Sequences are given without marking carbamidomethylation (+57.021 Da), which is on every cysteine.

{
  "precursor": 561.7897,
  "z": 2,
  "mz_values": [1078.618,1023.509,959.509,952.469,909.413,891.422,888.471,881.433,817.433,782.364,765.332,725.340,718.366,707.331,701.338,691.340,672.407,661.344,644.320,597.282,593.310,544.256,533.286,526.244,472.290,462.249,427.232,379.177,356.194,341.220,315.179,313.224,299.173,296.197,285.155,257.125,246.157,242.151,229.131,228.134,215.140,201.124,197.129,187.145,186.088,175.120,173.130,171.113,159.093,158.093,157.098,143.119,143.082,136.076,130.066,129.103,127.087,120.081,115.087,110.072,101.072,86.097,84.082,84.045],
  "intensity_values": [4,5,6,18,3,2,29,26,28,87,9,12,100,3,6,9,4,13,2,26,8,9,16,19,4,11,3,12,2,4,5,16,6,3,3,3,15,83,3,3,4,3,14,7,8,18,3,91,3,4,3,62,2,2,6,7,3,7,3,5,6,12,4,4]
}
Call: VAAVGQAFGM(ox)R
ID confidence: 99%
Intensity explained: 84%
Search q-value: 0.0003
Source protein: Hydroxyacid dehydrogenase (HWQ14_06310, A0A7H8UBS4)
Organism: Enterobacter cloacae
Neutral mass: 1121.565 Da
Order taken from the database: G9-M10
Labelled peaks:
mz,ion
718.366,y7-64
171.113,b2
782.364,y7
242.151,b3
143.119,a2
888.471,y9-64
817.433,y8-64
881.433,y8
597.282,y5
526.244,y4
952.469,y9
175.120,y1
533.286,y5-64
313.224,a4
661.344,y6-64
379.177,y3
725.340,y6
462.249,y4-64
765.332,y7-17
186.088,int GQ
129.103,int VG-28
120.081,imm. F
959.509,y10-64
299.173,int AAVG
101.072,imm. Q
1023.509,y10
315.179,y3-64
341.220,b4
158.093,y1-17
84.045,imm. Q-17
228.134,int AVG
157.098,int VG
285.155,int VGQ
257.125,int GQA
115.087,int AA-28
356.194,int AVGQ
143.082,int AA

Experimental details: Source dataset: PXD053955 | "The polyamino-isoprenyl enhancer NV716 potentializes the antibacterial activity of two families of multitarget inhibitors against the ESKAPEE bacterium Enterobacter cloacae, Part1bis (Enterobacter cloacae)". The sample was sourced from Enterobacter cloacae. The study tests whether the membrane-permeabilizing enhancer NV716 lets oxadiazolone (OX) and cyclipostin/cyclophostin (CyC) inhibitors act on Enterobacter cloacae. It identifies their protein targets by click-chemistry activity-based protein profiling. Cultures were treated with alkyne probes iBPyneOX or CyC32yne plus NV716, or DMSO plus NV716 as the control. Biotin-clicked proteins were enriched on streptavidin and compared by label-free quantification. Experimental condition: strain: ATCC 23355; material: cell lysate; extract: streptavidin enrichment of click-labelled proteins. Digestion of the proteins employed trypsin. Instrument for these spectra: Q Exactive Plus. Processing: isotope clusters collapsed and converted to charge 1; other peaks left as measured.